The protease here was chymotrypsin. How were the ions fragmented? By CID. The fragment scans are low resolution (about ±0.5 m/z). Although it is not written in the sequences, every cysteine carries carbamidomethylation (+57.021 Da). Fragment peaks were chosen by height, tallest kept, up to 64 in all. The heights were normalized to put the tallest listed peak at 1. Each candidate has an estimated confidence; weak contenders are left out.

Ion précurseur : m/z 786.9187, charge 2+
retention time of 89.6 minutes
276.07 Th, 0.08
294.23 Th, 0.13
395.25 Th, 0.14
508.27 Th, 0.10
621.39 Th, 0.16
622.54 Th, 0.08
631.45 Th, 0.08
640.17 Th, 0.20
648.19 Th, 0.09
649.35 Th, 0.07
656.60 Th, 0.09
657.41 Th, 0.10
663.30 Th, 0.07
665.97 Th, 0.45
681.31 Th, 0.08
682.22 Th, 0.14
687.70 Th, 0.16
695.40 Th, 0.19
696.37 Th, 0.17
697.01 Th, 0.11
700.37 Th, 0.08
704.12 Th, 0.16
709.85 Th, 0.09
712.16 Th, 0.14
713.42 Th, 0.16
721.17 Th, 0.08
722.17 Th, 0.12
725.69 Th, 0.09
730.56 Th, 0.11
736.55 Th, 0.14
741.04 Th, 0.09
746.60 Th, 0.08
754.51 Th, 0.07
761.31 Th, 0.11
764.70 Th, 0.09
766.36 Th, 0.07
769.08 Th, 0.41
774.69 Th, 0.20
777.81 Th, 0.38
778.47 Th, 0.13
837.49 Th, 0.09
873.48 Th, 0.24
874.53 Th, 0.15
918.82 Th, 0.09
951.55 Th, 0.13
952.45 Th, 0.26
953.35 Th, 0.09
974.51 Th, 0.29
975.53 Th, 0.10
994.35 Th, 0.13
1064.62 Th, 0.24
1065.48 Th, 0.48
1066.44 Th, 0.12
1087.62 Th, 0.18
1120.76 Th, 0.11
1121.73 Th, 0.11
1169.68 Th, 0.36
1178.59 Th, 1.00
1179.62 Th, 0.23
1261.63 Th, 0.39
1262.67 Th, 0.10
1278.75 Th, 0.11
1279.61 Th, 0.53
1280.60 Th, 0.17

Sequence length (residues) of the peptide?
Its length is 13 residues.

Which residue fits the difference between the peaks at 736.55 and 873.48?
A gap of 136.93 fits histidine (H), residue mass 137.06.

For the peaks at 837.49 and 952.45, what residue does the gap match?
The difference is 114.96, which corresponds to aspartate (D), residue mass 115.03.

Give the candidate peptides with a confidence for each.
LENELTHDIITKF, probability 99%

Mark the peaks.
| m/z | ion |
|---|---|
| 276.07 | y2-H2O |
| 294.23 | y2 |
| 395.25 | y3 |
| 508.27 | y4 |
| 621.39 | y5 |
| 622.54 | y5 isotope |
| 665.97 | y11^2 |
| 700.37 | b6 |
| 730.56 | y12^2 |
| 736.55 | y6 |
| 777.81 | precursor-H2O^2 |
| 837.49 | b7 |
| 873.48 | y7 |
| 874.53 | y7 isotope |
| 952.45 | b8 |
| 953.35 | b8 isotope |
| 974.51 | y8 |
| 975.53 | y8 isotope |
| 1065.48 | b9 |
| 1066.44 | b9 isotope |
| 1087.62 | y9 |
| 1178.59 | b10 |
| 1179.62 | b10 isotope |
| 1261.63 | b11-H2O |
| 1279.61 | b11 |
| 1280.60 | b11 isotope |